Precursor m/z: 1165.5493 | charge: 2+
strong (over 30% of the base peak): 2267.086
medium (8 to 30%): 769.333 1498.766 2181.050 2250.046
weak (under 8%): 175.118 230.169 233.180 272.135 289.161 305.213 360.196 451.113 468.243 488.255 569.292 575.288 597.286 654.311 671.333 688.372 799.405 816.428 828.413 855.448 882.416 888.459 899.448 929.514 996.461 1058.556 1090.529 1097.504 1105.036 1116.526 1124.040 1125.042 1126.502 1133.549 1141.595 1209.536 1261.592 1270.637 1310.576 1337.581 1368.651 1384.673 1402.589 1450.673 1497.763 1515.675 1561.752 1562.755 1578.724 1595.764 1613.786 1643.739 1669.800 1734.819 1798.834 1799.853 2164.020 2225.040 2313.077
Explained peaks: {"y1": 175.118, "y2": 289.161, "y3": 360.196, "y4": 488.255, "y5": 575.288, "y6": 688.372, "y7": 816.428, "y8": 929.514, "y9": 1058.556, "y13": 1561.752, "b1": 468.243, "b2": 597.286, "b3": 654.311, "b4": 769.333, "b5": 882.416, "b6": 996.461, "y2-17": 272.135, "y7-17": 799.405, "y10-64": 1141.595, "y11-64": 1270.637, "y12-64": 1384.673, "y13-64": 1497.763, "y15-64": 1669.800, "b9-64": 1337.581, "b10-64": 1450.673, "b11-64": 1578.724, "a2": 569.292, "parent-64^2": 1133.549, "whole tag": 305.213}
Likeliest peptide: [TMTpro]-M[Dioxidation]EGDLNEM[Oxidation]EIQLSQANR
Assignment confidence: good
Next best: none
Modifications: a TMTpro tag on the N-terminus, dioxidation on M1 and oxidation on M8 | Formula: C87[13C]7H157N25[15N]2O37S2 | Calculated mass: 2329.0851 Da | Share of listed intensity explained: 36% | Bonds covered: 15 of 16 | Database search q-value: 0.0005

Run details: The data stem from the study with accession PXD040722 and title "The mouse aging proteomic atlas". The analysed material came from Mus musculus. The sample: strain: C57BL/6J; genotype: wild type; mixed in run: ages 6, 15, 24 and 30 months. Enzyme used for proteolysis: trypsin. Data were collected on Orbitrap Fusion Lumos.